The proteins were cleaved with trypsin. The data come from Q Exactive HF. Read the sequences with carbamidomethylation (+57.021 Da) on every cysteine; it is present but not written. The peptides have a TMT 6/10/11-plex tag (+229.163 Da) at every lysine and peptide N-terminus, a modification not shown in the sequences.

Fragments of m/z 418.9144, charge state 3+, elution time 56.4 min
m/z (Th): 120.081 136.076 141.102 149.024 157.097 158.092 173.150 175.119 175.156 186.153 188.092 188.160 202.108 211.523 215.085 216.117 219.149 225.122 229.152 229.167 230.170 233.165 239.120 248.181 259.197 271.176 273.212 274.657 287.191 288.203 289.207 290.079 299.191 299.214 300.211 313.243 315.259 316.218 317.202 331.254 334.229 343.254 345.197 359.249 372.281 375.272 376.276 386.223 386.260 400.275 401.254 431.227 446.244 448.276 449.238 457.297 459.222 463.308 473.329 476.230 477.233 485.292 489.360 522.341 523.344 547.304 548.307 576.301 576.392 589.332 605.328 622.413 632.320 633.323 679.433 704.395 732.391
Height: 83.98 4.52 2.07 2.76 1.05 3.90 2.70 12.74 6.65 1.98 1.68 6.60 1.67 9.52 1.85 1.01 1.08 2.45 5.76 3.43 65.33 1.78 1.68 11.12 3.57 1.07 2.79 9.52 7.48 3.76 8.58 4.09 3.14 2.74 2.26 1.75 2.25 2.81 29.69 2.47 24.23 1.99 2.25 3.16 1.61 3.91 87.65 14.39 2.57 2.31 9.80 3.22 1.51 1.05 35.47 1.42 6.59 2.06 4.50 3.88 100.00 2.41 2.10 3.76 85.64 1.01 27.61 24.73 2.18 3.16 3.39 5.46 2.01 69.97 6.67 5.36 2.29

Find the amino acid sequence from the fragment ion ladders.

With m/z 418.9144 and charge 3+, the precursor has a neutral mass of 1253.721 Da.

y ions: C-terminus first, starting mass water plus a proton (19.018):
y1 376.276: +357.258 = K(+229.16)
y2 523.344: +147.068 = F
y3 622.413: +99.069 = V
y4 679.433: +57.020 = G
Step from the final y ion to the whole peptide (MH+): 575.30 = a gap, not read here

b ladder, starting at 1.007 for a proton, read from the N-terminus:
b1 317.202: +316.195 = S with the terminal +229.16
b2 477.233: +160.031 = C(+57.02)
b3 576.301: +99.068 = V
b4 633.323: +57.022 = G
b5 732.391: +99.068 = V
What remains between the final b ion and the whole peptide (MH+, less water)? 504.33 = possibly F + K(+229.16)

Matched peptide: SCVGVFK. Calculated mass: 1253.721 Da.

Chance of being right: 99%
Annotated peaks:
y1	376.276
y2	523.344
y3	622.413
y4	679.433
b1	317.202
b2	477.233
b3	576.301
b4	633.323
b5	732.391
y1-NH3	359.249
b2-H2O	459.222
a1	289.207
a2	449.238
a3	548.307
a4	605.328
a5	704.395
internal-VG	157.097
F immonium	120.081
intact tag	230.170